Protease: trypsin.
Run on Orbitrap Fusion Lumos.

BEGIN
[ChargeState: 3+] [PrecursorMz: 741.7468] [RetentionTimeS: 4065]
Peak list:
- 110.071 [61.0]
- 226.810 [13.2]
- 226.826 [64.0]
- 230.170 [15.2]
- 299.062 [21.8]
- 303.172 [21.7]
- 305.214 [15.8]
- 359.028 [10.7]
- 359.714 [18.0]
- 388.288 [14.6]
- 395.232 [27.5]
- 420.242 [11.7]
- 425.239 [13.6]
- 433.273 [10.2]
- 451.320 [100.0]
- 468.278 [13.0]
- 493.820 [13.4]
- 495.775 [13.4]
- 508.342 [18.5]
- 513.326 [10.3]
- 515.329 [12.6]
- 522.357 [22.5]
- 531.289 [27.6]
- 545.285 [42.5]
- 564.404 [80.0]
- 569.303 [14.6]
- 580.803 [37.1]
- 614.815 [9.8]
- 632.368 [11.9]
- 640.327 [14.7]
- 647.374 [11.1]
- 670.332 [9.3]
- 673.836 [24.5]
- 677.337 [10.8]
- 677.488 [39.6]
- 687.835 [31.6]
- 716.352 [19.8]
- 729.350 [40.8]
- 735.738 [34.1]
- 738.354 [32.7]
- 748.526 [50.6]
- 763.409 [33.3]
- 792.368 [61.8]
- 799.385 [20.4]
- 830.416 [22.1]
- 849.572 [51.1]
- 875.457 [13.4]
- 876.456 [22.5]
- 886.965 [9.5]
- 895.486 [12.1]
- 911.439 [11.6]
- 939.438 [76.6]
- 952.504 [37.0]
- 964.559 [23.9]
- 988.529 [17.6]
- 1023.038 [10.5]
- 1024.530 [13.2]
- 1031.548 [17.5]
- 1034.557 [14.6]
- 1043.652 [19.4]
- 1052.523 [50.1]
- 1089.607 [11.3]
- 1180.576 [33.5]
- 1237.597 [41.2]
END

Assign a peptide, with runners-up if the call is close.
[TMTpro]-QEDDFIQGHTALLK[TMTpro] (very high)

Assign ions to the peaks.
451.320,y1+
564.404,y2+
677.488,y3+
748.526,y4+
849.572,y5+
493.820,y6++
1043.652,y7+
433.273,b1+
677.337,b3+
792.368,b4+
939.438,b5+
1052.523,b6+
1180.576,b7+
1237.597,b8+
687.835,b9++
738.354,b10++
830.416,b12++
886.965,b13++
513.326,y7-H2O++
545.285,b2-NH3+
729.350,b10-H2O++
911.439,a5+
1024.530,a6+
735.738,parent-H2O+++
110.071,Imm-H
305.214,cleaved tag

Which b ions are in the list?
b1, b3, b4, b5, b6, b7, b8, b9, b10, b12 and b13.

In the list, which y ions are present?
y1, y2, y3, y4, y5, y6 and y7.